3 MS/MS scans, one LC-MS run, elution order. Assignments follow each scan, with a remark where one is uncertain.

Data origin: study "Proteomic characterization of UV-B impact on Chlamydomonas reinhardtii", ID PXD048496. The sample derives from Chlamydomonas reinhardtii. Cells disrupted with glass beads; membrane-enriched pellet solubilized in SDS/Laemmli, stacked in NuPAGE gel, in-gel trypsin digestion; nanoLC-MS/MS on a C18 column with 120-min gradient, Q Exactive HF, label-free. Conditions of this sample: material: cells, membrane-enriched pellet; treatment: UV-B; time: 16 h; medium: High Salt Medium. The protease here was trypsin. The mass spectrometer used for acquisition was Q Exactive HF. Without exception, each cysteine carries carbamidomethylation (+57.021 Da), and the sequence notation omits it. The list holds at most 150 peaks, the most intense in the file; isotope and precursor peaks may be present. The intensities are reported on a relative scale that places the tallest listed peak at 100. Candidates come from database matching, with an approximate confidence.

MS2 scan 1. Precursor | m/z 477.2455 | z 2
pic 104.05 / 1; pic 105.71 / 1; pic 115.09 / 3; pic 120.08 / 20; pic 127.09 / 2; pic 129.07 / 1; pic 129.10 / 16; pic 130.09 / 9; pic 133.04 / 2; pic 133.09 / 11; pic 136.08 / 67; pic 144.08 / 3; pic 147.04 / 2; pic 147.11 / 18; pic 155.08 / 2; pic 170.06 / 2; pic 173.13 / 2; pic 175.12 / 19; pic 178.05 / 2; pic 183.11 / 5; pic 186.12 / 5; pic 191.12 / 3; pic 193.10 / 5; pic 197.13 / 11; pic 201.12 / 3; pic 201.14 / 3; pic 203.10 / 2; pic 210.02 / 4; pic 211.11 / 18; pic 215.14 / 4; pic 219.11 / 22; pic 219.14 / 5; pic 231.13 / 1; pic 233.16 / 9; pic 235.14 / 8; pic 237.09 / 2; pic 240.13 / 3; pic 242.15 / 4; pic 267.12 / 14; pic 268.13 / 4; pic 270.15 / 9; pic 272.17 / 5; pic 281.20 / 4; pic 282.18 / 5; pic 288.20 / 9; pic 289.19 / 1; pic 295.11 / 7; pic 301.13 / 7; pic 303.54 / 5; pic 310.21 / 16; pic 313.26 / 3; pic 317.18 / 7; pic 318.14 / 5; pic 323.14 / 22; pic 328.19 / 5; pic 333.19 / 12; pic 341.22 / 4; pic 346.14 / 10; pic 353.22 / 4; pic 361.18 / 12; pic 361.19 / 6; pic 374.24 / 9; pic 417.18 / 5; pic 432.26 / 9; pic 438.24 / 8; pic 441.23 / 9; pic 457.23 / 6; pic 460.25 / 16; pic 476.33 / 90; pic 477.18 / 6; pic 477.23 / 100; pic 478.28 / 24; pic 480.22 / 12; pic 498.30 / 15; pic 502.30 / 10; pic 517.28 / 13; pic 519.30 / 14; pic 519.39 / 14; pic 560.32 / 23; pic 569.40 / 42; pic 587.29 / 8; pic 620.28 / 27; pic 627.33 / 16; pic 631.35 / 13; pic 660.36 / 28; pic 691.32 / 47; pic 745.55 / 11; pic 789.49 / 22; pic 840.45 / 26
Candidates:
1. [Gln->pyro-Glu]-QPNAWNLK - 0.40
Annotated peaks: 560.32 is y4; 323.14 is b3; 147.11 is y1; 129.10 is y1-H2O; 631.35 is y5; 130.09 is y1-NH3; 374.24 is y3

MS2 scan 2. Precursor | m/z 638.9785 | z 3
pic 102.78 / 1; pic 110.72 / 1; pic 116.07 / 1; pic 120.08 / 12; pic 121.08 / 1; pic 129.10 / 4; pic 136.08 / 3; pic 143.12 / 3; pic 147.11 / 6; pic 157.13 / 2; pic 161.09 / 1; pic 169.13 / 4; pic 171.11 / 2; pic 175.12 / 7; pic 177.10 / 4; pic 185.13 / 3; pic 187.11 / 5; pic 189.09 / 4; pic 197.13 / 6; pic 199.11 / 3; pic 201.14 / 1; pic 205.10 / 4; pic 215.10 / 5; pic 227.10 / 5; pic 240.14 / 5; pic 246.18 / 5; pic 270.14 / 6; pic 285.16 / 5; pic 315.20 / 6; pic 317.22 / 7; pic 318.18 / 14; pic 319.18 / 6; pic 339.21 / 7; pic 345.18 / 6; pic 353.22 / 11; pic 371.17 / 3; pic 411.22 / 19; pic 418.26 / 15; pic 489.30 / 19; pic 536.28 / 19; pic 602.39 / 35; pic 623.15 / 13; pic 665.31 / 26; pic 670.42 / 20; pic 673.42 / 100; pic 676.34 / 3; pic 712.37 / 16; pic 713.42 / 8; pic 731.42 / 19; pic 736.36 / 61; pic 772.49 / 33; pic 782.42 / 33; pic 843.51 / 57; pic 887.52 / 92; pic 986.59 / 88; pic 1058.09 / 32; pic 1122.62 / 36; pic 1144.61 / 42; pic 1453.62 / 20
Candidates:
1. GFVEKDFEQVAEFVDR - 0.75
Annotated peaks: 736.36 is y6; 665.31 is y5; 536.28 is y4; 120.08 is Imm-F; 175.12 is y1; 205.10 is b2; 177.10 is a2; 676.34 is b6; 121.08 is Imm-F iso1
Apparently also in the isolation window: STVGLNASPVVDVALATAVK, charge 3, m/z 638.03; its peaks: 147.11 is y1; 189.09 is b2; 246.18 is y2; 317.22 is y3; 345.18 is b4; 418.26 is y4; 489.30 is y5; 602.39 is y6; 673.42 is y7; 772.49 is y8; 887.52 is y9; 986.59 is y10

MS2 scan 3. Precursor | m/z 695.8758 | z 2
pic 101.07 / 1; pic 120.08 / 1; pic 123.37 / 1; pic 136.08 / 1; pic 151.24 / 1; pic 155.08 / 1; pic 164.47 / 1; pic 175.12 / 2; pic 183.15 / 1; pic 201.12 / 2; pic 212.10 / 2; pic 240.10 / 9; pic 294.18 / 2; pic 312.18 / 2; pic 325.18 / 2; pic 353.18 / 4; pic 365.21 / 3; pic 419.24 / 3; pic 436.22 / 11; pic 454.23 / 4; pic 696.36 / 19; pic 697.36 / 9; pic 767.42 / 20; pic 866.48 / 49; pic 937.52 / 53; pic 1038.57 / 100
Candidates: unknown